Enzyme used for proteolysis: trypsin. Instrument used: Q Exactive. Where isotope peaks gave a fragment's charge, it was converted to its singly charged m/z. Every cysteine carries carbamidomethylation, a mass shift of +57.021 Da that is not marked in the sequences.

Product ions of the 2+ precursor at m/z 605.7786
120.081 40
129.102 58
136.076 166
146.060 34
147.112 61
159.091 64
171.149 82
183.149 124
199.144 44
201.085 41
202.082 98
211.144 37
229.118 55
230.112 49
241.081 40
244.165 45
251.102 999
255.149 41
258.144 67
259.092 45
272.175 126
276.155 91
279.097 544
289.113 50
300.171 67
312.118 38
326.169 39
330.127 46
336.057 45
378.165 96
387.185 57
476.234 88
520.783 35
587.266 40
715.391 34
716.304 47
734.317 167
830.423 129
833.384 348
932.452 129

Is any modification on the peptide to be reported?
None.

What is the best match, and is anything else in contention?
DYVVEEAEEK 0.99

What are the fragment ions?
y1-H2O: 129.10
imm. Y: 136.08
y1: 147.11
int(VV-CO): 171.15
int(VV): 199.14
int(EA): 201.09
int(VE): 229.12
int(EE-H2O): 241.08
a2: 251.10
y2-H2O: 258.14
int(EE): 259.09
y2: 276.16
b2: 279.10
int(EEA-H2O): 312.12
int(EEA): 330.13
b3: 378.17
y3-H2O: 387.19
y4: 476.23
y5-H2O: 587.27
y6-H2O: 716.30
y6: 734.32
y7: 833.38
y8: 932.45

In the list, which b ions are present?
b2 and b3.